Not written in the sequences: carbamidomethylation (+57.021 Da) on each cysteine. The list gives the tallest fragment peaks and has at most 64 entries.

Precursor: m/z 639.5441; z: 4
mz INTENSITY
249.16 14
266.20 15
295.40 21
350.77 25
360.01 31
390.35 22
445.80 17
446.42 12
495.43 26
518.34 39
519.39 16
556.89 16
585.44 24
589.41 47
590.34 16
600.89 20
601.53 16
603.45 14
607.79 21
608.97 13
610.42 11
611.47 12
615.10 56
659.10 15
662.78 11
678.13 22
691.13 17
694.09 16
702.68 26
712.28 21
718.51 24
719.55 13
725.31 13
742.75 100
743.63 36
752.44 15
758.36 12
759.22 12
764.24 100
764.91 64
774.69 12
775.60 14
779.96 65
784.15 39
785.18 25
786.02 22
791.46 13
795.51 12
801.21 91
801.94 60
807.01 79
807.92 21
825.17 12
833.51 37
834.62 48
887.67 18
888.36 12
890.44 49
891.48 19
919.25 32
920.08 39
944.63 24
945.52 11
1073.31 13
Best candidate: LQPYSWNCVSQSVKCEPTEDK
Confidence: 90%
Also possible: none found
Chemical formula: C109H167N29O38S2; Mass error: +0.2 ppm; Explained intensity: 9%; Protein match: Phospholipase A2 (LOC613966, A0AAA9TQC6); Position in protein: 105-125; Species: Bos taurus; Precursor neutral mass: 2554.147 Da; Order not shown by the fragments: L1-C15, E16-K21
Marked peaks:
- 295.40: y5^2 or b5^2
- 360.01: y6^2
- 589.41: y5 or b5
- 718.51: y6
- 719.55: y6 13C
- 758.36: b6-NH3
- 775.60: b13^2 or b6

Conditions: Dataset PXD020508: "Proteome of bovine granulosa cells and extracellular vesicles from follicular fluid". Species: Bos taurus. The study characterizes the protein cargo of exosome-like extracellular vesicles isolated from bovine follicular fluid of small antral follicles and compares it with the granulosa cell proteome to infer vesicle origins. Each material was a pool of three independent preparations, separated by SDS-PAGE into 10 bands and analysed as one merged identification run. Recorded for this sample: material: granulosa cells; setting: small antral follicles 3-6 mm; extract: SDS-PAGE 10 bands, in-gel trypsin digest. Cleavage enzyme: trypsin. The instrument in this experiment was LTQ Orbitrap Velos. The fragment scans are low resolution (about ±0.5 m/z).